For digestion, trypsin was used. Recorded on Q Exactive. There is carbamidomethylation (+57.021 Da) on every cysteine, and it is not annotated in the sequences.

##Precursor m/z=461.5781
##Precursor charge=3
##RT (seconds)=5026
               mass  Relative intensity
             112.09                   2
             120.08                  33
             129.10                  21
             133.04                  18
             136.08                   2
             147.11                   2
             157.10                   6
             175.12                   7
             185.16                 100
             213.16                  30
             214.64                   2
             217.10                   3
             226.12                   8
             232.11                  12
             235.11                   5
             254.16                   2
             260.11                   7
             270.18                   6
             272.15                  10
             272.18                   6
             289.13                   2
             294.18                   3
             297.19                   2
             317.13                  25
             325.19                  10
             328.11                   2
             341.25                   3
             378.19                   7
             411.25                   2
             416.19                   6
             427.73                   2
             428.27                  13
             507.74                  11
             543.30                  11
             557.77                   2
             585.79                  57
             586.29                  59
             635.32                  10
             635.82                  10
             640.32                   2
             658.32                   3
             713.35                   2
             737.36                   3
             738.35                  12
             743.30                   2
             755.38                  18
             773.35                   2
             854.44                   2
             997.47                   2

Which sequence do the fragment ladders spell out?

With m/z 461.5781 and charge 3+, the precursor has a neutral mass of 1381.712 Da.

y series from the C-terminal end, starting value H2O + H+ (19.018):
y1 175.12: +156.10 = R
y2 272.18: +97.06 = P
y3 428.27: +156.09 = R
y4 543.30: +115.03 = D
y5 658.32: +115.02 = D
y6 755.38: +97.06 = P
y7 854.44: +99.06 = V
Beyond the last y ion, up to the whole peptide (MH+): 528.28 = residues left unassigned

b series from the N-terminal end, starting value H+ (1.007):
b2 213.16: +212.15 = a gap, perhaps L/I + V
b3 270.18: +57.02 = G

Across the two ladders, b 270.18 to the complement of y 854.44: 259.11 = a gap, perhaps C(+57.02) + V, or M + Q

Result: <212.15>G<259.11>VPDDRPR, incomplete where a mass is shown.

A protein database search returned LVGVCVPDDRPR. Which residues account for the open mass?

- LV: calculated 212.152, observed 212.15
- VC(+57.02): calculated 259.099, observed 259.11
The whole peptide comes to 1381.714 Da, against 1381.712 measured.

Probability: 99%
Annotated peaks: 175.12 (y1), 272.18 (y2), 428.27 (y3), 214.64 (y3++), 543.30 (y4), 272.15 (y4++), 658.32 (y5), 755.38 (y6), 378.19 (y6++), 854.44 (y7), 427.73 (y7++), 507.74 (y8++), 585.79 (y10++), 635.32 (y11++), 213.16 (b2), 270.18 (b3), 254.16 (y2-H2O), 411.25 (y3-NH3), 640.32 (y5-H2O), 737.36 (y6-H2O), 738.35 (y6-NH3), 997.47 (y8-NH3), 185.16 (a2), 129.10 (internal VG-CO), 157.10 (internal VG), 232.11 (internal VC-CO), 260.11 (internal VC), 317.13 (internal GVC), 328.11 (internal PDD), 416.19 (internal VGVC), 112.09 (immonium R-NH3), 133.04 (immonium C(cam)), 586.29 (y10++ M+1), 635.82 (y11++ M+1)